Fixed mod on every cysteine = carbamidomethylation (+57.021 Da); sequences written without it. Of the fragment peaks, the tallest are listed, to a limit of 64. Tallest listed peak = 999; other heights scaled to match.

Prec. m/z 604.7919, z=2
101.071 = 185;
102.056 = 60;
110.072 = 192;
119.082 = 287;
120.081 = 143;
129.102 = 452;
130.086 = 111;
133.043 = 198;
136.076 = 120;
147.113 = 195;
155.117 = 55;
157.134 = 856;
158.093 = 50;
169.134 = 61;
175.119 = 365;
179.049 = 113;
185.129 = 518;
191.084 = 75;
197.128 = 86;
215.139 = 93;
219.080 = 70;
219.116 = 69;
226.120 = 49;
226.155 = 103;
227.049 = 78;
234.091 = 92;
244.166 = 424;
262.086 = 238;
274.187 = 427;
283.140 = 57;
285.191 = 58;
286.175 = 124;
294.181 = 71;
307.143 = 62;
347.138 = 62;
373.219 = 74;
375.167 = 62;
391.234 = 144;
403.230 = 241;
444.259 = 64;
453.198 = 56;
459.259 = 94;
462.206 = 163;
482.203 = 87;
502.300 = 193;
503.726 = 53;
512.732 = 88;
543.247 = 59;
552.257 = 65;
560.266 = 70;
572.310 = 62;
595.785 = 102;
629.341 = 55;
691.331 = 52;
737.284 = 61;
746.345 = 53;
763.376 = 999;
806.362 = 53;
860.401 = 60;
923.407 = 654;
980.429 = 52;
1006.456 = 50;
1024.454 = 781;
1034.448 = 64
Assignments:
* 763.376 = y6+
* 157.134 = a2+
* 1024.454 = y8+
* 923.407 = y7+
* 185.129 = b2+
* 274.187 = y2+
* 175.119 = y1+
* 403.230 = y3+
* 262.086 = int(TC)
* 133.043 = immonium C(cam)
* 502.300 = y4+
* 462.206 = y7++
* 286.175 = b3+
* 595.785 = p-H2O++
* 215.139 = int(LT)
* 234.091 = int(TC-CO)
* 512.732 = y8++
* 197.128 = int(LT-H2O)
* 560.266 = y9-H2O++
* 375.167 = int(LTC)
* 102.056 = immonium E
* 453.198 = y7-H2O++
* 503.726 = y8-H2O++
* 746.345 = y6-NH3+
* 158.093 = y1-NH3+
ID: ALTCCTVEVR [very strong]
Modified residues: only the fixed ones; Error: +0.3 ppm; Intensity explained: 61%; Backbone bonds with an ion: 7 of 9; Residues whose order the peaks leave open: A1-L2, C5-T6

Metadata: The sample was taken from Homo sapiens. Recorded for this sample: material: ejaculated spermatozoa. Digestion: trypsin. Fragmentation technique: HCD.